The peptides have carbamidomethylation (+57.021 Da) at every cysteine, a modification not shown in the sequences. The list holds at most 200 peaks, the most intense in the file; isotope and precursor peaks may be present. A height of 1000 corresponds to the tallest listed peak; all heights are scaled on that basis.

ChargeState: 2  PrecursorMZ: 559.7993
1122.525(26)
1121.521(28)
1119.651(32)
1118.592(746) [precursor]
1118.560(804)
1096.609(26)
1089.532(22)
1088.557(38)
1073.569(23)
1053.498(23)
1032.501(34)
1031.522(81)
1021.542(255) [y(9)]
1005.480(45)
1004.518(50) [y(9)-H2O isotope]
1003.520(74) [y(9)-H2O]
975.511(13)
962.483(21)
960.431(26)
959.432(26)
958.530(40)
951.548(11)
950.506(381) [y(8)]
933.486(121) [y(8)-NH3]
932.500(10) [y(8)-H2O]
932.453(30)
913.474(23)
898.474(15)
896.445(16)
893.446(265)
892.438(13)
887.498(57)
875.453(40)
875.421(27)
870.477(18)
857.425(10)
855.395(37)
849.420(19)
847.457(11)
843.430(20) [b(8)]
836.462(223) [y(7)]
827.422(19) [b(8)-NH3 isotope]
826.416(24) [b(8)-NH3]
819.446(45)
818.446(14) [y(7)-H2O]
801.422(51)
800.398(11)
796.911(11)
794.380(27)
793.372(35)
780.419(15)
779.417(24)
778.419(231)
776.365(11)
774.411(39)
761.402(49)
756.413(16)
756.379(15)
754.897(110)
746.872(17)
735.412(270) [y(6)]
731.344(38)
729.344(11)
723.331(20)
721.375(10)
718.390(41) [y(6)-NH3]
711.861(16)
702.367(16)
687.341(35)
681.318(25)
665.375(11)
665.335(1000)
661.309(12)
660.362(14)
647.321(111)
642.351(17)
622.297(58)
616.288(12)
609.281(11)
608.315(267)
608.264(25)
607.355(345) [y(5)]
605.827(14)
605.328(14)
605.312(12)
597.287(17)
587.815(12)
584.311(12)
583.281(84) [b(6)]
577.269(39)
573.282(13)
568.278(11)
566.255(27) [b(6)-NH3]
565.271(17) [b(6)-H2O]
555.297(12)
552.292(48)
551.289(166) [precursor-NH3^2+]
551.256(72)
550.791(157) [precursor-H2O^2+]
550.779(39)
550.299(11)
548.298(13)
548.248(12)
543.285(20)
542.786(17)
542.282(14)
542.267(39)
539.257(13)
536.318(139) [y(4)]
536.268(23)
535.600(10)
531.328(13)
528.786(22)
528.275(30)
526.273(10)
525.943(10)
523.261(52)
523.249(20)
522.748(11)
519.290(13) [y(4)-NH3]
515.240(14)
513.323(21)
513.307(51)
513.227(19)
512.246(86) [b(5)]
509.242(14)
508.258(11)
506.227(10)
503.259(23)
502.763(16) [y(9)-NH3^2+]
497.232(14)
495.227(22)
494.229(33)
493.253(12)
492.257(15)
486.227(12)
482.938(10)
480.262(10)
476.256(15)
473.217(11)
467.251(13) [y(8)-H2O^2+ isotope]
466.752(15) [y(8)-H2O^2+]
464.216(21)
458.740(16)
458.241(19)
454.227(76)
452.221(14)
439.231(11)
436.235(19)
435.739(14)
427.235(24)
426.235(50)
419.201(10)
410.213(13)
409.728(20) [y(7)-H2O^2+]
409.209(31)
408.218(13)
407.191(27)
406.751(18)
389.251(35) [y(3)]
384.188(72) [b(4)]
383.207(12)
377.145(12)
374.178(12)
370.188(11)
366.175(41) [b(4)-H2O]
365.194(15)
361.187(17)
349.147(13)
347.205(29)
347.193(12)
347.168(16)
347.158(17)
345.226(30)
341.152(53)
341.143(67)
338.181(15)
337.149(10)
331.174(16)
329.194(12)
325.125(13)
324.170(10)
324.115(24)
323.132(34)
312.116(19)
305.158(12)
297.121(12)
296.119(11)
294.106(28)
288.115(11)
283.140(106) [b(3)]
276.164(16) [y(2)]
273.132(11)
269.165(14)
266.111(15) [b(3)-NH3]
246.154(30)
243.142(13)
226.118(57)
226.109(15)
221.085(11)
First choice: PANTQAFLTR, very high
Matched intensity: 36% | Bond coverage: 8 of 9

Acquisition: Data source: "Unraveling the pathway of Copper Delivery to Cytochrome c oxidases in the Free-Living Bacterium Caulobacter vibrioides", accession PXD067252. Taxon: Caulobacter vibrioides NA1000. Sample conditions: strain: NA1000; material: whole cells. Protease for the digest: trypsin. The mass spectrometer was timsTOF Pro.